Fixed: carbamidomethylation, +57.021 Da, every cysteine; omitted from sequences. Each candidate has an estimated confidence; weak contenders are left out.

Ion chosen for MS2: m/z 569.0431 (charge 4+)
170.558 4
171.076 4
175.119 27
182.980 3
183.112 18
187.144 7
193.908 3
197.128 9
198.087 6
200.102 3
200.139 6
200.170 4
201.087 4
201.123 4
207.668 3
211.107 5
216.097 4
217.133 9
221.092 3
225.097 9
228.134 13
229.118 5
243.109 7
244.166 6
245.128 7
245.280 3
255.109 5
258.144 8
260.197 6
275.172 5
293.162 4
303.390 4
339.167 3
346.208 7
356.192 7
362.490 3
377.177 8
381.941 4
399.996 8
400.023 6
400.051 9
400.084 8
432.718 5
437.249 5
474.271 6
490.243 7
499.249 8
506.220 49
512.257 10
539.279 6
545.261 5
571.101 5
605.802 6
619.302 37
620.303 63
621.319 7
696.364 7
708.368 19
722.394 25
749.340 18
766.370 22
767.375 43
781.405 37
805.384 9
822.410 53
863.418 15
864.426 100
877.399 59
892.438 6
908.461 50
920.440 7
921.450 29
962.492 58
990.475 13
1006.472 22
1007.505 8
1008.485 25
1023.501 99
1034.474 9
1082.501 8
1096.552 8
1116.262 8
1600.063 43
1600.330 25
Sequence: KLESTHAETVNQLNSFQAQK, very high
PTMs: none
Elemental formula: C97H157N29O34
Precursor error: -0.6 ppm
Matched intensity: 15%
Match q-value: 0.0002
Order not shown by the fragments: K1-S4, T5-H6, A7-T9, Q12-L13, S15-F16, Q19-K20
Explained peaks:
y2-NH3: 258.14
y2: 275.17
y3: 346.21
y4: 474.27
b9-H2O 2+: 490.24
b9 2+: 499.25
b11 2+: 605.80
b6: 696.36
y6: 708.37
y7-NH3: 805.38
y7: 822.41
y16 2+: 908.46
y18-H2O 2+: 1007.51
b10: 1096.55

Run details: The sample material stems from Schistosoma mansoni. Experimental condition: material: esophageal fragment of adult worm; time: adult, 45 days after mouse infection. The peptides come from proteins digested with trypsin. MS used: Q Exactive HF.